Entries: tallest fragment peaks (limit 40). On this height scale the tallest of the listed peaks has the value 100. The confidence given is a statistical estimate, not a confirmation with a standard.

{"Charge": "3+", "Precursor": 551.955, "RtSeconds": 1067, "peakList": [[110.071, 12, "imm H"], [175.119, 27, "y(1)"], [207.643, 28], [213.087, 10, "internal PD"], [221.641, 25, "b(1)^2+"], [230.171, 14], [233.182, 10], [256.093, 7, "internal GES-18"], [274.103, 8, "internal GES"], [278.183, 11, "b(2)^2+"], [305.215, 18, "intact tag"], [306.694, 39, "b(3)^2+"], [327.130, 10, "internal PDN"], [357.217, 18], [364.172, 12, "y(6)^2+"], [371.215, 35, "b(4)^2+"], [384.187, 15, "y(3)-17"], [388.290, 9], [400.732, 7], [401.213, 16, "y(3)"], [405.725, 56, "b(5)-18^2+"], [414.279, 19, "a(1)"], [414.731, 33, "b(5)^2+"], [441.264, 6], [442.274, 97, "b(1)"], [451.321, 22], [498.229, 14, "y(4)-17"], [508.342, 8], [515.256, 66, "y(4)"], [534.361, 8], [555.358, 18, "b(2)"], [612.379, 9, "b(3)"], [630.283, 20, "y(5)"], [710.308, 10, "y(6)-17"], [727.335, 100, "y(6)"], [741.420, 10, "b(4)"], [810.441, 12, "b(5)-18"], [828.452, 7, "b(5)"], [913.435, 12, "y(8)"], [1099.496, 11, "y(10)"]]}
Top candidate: (tmtpro)-HLGESVPDNPER
P(correct): 99%
Modifications: a TMTpro tag on the N-terminus; Molecular formula: C64[13C]7H113N19[15N]2O24; Monoisotopic mass: 1652.8443 Da; Matched intensity: 85%; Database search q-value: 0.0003; Protein: Butyrophilin subfamily 2 member A1 (BTN2A1, Q7KYR7); Protein's organism: Homo sapiens; Measured neutral mass: 1652.843 Da; Residues the ladder does not order: P10-E11

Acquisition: The sample was taken from Homo sapiens. Conditions of this sample: material: cells. Digestion was done with trypsin. The fragments were produced by HCD.